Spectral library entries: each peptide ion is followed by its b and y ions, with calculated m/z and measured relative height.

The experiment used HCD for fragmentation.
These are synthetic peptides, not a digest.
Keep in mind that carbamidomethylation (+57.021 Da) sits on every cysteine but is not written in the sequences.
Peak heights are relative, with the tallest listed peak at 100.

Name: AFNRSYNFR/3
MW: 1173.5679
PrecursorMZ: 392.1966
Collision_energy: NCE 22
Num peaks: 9
219.113 5 b2
322.187 2 y2
421.717 3 y6^2
436.230 7 y3
478.738 100 y7^2
552.273 49 y8^2
576.289 1 b5
599.294 1 y4
686.326 1 y5

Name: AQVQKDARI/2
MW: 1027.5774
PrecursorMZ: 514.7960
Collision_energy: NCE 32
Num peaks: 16
200.103 100 b2
288.203 2 y2
299.171 16 b3
301.685 1 y5^2
359.240 68 y3
365.714 4 y6^2
415.248 25 y7^2
427.230 3 b4
449.249 5 b8^2
474.267 24 y4
479.277 8 y8^2
602.362 39 y5
670.352 21 b6
730.421 68 y6
741.389 2 b7
829.489 84 y7

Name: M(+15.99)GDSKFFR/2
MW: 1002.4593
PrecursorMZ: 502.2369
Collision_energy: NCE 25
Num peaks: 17
175.119 28 y1
205.064 39 b2
299.179 1 y4^2
320.091 46 b3
322.187 34 y2
342.695 27 y5^2
400.208 18 y6^2
407.123 16 b4
428.719 19 y7^2
469.256 100 y3
535.218 9 b5
597.351 24 y4
682.286 8 b6
684.383 81 y5
799.410 31 y6
829.355 9 b7
856.431 42 y7

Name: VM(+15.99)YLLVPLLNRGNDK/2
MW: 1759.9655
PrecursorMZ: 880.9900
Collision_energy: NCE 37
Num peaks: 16
147.113 5 y1
247.111 55 b2
410.174 48 b3
433.204 2 y4
513.788 4 y9^2
523.258 18 b4
636.343 6 b5
703.348 2 y6
735.411 1 b6
816.432 1 y7
929.516 2 y8
1026.569 100 y9
1125.637 25 y10
1238.722 20 y11
1351.806 6 y12
1514.869 6 y13

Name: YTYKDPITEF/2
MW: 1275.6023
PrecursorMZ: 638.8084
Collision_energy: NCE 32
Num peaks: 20
166.086 100 y1
265.118 37 b2
295.129 10 y2
384.682 10 b6^2
396.177 11 y3
428.182 2 b3
441.224 11 b7^2
491.748 2 b8^2
556.277 17 b4
557.277 2 y9^2
606.313 22 y5
671.304 77 b5
721.340 6 y6
768.356 27 b6
849.435 10 y7
881.440 38 b7
982.488 22 b8
1012.499 22 y8
1111.531 12 b9
1113.546 4 y9

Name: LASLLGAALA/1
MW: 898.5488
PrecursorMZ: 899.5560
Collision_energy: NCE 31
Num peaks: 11
185.128 36 b2
203.139 16 y2
272.160 100 b3
274.176 4 y3
385.245 96 b4
498.329 31 b5
515.319 11 y6
555.350 27 b6
626.387 67 b7
697.424 51 b8
810.508 7 b9

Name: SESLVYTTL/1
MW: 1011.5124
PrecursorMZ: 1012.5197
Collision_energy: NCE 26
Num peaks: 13
217.082 7 b2
233.150 23 y2
304.114 22 b3
334.197 11 y3
417.198 79 b4
497.261 36 y4
516.266 100 b5
596.329 14 y5
679.330 42 b6
709.413 2 y6
780.377 28 b7
796.445 2 y7
881.425 11 b8

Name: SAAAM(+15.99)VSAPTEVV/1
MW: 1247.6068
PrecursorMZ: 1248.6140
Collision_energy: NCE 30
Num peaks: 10
230.114 11 b3
301.151 24 b4
346.197 4 y3
448.186 45 b5
544.298 100 y5
547.254 47 b6
615.335 20 y6
634.286 27 b7
705.324 31 b8
1032.467 7 b11

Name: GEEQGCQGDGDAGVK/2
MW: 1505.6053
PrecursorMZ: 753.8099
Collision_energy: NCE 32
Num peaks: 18
147.113 24 y1
187.071 56 b2
246.181 7 y2
303.203 21 y3
316.114 19 b3
374.240 46 y4
444.173 8 b4
489.267 3 y5
501.194 6 b5
503.717 3 y10^2
546.288 36 y6
660.778 2 y13^2
661.315 14 y7
718.337 78 y8
846.395 26 y9
1006.426 27 y10
1063.447 100 y11
1191.506 10 y12

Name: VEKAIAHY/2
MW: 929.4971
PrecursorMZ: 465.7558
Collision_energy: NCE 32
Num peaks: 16
182.081 100 y1
229.118 26 b2
319.140 58 y2
351.700 29 y6^2
357.213 3 b3
375.219 5 b7^2
390.177 35 y3
416.222 9 y7^2
428.250 8 b4
503.261 19 y4
541.334 2 b5
574.298 63 y5
612.372 8 b6
702.393 58 y6
749.430 5 b7
831.436 21 y7